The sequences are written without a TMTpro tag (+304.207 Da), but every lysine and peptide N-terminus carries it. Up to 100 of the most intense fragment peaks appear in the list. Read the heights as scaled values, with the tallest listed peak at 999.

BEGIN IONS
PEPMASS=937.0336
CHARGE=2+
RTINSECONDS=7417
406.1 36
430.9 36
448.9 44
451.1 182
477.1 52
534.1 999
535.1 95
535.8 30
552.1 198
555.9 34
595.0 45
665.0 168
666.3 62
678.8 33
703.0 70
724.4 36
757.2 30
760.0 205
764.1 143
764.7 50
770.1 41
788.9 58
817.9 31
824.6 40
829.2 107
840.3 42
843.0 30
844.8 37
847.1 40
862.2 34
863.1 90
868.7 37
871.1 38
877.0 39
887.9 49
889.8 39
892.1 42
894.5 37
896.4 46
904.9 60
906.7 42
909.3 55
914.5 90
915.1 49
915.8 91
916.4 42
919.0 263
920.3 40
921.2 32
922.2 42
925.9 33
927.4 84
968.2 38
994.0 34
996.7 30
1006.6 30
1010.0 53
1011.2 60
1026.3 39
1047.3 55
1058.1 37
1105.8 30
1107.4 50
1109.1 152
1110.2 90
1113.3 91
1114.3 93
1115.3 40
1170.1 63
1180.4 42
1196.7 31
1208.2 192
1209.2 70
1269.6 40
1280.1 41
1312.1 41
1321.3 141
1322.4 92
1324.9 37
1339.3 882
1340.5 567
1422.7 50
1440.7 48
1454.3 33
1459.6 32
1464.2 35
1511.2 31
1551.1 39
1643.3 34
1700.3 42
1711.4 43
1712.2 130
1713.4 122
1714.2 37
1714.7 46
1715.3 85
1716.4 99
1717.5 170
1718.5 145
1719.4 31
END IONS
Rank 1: GGDPESYVVLTK
P(correct): 0.99
PTMs: only the fixed ones; Precursor error: +2.0 ppm; Cleavages seen: 8 of 11; Protein's organism: Bacillus phage; Neutral mass: 1872.053 Da; Residues the ladder does not order: G1-D3, P4-E5
Annotated peaks:
m/z 451.1: y1
m/z 552.1: y2
m/z 665.0: y3
m/z 764.1: y4
m/z 863.1: y5
m/z 1026.3: y6
m/z 1113.3: y7
m/z 1339.3: y9
m/z 534.1: b3
m/z 760.0: b5
m/z 847.1: b6
m/z 1010.0: b7
m/z 1109.1: b8
m/z 1208.2: b9
m/z 1321.3: b10
m/z 829.2: b6-H2O
m/z 535.1: b3 isotope
m/z 1110.2: b8 isotope
m/z 1209.2: b9 isotope
m/z 1322.4: b10 isotope
m/z 1340.5: y9 isotope

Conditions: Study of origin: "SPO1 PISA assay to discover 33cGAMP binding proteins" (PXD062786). Species of origin: Bacillus phage SPO1. Experimental condition: material: phage-infected cell lysate; extract: soluble protein after heat treatment (PISA); multiplexed conditions: buffer control, 3′3′-cGAMP 200 µM, 3′3′-cGG 200 µM; heat gradient 48–58 °C. Proteolytic enzyme: trypsin. Fragmentation was carried out by CID, with Orbitrap Eclipse as the instrument. The fragment scans are low resolution (about ±0.5 m/z).